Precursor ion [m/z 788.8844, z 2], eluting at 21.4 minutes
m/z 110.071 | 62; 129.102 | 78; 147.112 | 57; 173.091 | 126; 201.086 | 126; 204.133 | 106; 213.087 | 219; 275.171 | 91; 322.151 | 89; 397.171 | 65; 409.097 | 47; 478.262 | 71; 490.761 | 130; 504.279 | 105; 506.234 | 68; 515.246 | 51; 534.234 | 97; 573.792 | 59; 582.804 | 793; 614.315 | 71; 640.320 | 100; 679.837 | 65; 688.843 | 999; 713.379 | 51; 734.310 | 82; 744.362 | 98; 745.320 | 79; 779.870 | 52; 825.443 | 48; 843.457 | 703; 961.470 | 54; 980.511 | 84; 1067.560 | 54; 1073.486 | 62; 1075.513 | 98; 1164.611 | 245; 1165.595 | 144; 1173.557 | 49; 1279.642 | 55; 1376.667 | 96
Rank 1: AEPDPSHPLETQAGK [0.99]
Elemental formula: C67H105N19O25; Monoisotopic mass: 1575.7529 Da; Precursor error: +0.9 ppm; Share of listed intensity explained: 86%; Backbone bonds with an ion: 10 of 14; Observed mass: 1575.754 Da
Interpreted peaks:
688.843 → y13(2+)
582.804 → y11(2+)
843.457 → y8
1164.611 → y11
213.087 → internal PD
490.761 → y9(2+)
173.091 → a2
201.086 → b2
204.133 → y2
504.279 → y5
640.320 → y12(2+)
744.362 → y14-H2O(2+)
534.234 → internal PDPSH
1376.667 → y13
275.171 → y3
322.151 → internal PSH
980.511 → y9
734.310 → b7
129.102 → y1-H2O
397.171 → internal PDPS
679.837 → y13-H2O(2+)
1073.486 → b10
110.071 → immonium H
573.792 → y11-H2O(2+)
147.112 → y1
1279.642 → y12
1067.560 → y10
779.870 → parent-H2O(2+)
825.443 → y8-H2O

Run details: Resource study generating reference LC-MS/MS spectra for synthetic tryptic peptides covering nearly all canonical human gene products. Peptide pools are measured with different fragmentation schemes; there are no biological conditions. Sample details: run type: standard. Fragmentation = HCD. The peptides are synthetic standards.